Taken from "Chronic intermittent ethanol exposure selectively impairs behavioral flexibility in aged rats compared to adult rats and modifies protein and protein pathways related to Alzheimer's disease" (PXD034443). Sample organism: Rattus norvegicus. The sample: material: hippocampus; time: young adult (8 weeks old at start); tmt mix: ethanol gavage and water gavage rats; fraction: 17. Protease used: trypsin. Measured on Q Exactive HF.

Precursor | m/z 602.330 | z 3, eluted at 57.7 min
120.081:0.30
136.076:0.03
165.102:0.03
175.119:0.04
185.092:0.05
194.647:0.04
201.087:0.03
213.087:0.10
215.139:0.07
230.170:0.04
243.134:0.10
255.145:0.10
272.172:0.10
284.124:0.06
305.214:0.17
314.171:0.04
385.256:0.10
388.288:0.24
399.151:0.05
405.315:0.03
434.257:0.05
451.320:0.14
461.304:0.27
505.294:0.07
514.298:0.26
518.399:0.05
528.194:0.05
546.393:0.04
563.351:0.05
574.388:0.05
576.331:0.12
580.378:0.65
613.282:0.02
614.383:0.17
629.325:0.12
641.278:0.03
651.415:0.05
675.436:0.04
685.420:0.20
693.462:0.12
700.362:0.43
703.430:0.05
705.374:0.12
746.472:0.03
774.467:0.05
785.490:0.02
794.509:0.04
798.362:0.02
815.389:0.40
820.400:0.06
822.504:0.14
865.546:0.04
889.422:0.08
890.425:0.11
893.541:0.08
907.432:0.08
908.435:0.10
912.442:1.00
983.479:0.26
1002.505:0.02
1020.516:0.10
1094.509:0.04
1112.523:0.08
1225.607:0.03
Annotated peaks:
y8: 912.44
b2: 580.38
y6: 700.36
y7: 815.39
imm. F: 120.08
y9: 983.48
y4: 514.30
tag ion: 305.21
b4: 822.50
b3: 693.46
y5: 629.33
y2-NH3: 255.15
int LE: 243.13
y2: 272.17
y3: 385.26
int PD: 213.09
y10: 1112.52
b5: 893.54
int LE-CO: 215.14
int APD: 284.12
int PDAD: 399.15
int PD-CO: 185.09
b2-NH3: 563.35
int K[TMTpro]L-CO: 518.40
int PDADE: 528.19
y1: 175.12
int K[TMTpro]LE: 675.44
a4: 794.51
y10-H2O: 1094.51
int K[TMTpro]L: 546.39
int LEA: 314.17
a5: 865.55
int K[TMTpro]LEA: 746.47
int EA: 201.09
int PDADEL: 641.28
y11: 1225.61
y7-NH3: 798.36
Interpretation: FK[TMTpro]LEAPDADELPR, 0.99
Elemental formula: C75[13C]7H130N18[15N]2O25
Calculated monoisotopic mass: 1803.9692 Da
Bond coverage: 11 of 12
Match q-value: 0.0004
Source protein: Aconitate hydratase, mitochondrial (Aco2, Q9ER34)
Neutral mass: 1803.968 Da